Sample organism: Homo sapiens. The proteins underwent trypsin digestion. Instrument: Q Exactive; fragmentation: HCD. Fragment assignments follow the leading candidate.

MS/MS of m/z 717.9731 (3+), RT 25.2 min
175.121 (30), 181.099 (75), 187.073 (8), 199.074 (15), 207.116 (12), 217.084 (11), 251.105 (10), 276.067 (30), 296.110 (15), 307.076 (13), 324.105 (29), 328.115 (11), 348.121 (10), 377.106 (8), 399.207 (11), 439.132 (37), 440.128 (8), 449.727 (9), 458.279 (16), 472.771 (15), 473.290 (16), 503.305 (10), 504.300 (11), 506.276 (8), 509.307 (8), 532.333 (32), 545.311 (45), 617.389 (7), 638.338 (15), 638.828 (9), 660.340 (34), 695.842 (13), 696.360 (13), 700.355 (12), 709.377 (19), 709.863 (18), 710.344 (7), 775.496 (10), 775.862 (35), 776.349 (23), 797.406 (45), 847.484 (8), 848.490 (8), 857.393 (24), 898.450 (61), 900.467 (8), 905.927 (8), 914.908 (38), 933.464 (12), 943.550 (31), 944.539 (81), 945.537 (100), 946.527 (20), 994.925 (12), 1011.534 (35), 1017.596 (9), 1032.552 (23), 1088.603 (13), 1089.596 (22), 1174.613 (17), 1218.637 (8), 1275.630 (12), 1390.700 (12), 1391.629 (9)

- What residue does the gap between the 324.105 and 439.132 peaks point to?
  gap=115.027; residue=aspartate (D); residue mass=115.027

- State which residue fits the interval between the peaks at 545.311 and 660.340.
  Peak-to-peak difference 115.029; matches aspartate (D), residue mass 115.027.

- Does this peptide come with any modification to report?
  Yes, it bears carbamidomethylation on C2 and carbamidomethylation on C5.

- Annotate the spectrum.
  y1 = 175.121; y4 = 458.279; y5 = 545.311; y6 = 660.340; y7 = 797.406; y7++ = 399.207; y8 = 898.450; y8++ = 449.727; y9 = 1011.534; y9++ = 506.276; y10 = 1174.613; y12++ = 695.842; y13++ = 775.862; y14++ = 857.393; y15++ = 914.908; y16++ = 994.925; b2 = 324.105; b3 = 439.132; a2 = 296.110

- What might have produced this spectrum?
  * YC[Carbamidomethyl]DYC[Carbamidomethyl]DTYLTHDSPSVR: 0.99

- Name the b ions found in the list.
  b2 and b3.

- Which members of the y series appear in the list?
  y1, y4, y5, y6, y7, y8, y9, y10, y12, y13, y14, y15 and y16.